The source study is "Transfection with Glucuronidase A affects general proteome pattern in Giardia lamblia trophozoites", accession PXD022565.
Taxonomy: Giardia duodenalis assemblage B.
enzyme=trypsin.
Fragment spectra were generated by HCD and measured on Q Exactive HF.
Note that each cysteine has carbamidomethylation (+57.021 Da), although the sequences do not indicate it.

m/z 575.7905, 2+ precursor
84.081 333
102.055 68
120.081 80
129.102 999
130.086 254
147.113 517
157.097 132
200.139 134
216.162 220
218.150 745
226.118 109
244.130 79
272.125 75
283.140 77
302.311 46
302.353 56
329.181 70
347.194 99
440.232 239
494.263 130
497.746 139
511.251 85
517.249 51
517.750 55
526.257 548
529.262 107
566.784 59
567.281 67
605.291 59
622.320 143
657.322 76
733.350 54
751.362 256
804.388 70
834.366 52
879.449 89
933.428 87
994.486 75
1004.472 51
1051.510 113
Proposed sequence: VGDKEQFEAK [99%]
PTMs: none; Chemical formula: C50H79N13O18; Theoretical neutral mass: 1149.5666 Da; Share of listed intensity explained: 90%; Cleavages seen: 9 of 9; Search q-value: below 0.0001; Source protein: Cytosolic HSP70 (QR46_4664, A0A132NNL3); Order not fixed by the main ion series: none
Fragment assignments: 84.081 imm. K-NH3, 102.055 imm. E, 120.081 imm. F, 129.102 a2, 130.086 y1-NH3, 147.113 y1, 157.097 b2, 200.139 y2-H2O, 218.150 y2, 244.130 a3, 272.125 b3, 329.181 y3-H2O, 347.194 y3, 440.232 y7 2+, 494.263 y4, 497.746 y8 2+, 511.251 b5-H2O, 517.249 y9-H2O 2+, 517.750 y9-H2O 2+ M+1, 526.257 y9 2+, 529.262 b5, 566.784 p-H2O 2+, 567.281 p-NH3 2+, 605.291 y5-NH3, 622.320 y5, 657.322 b6, 733.350 y6-H2O, 751.362 y6, 804.388 b7, 933.428 b8, 994.486 y8, 1004.472 b9, 1051.510 y9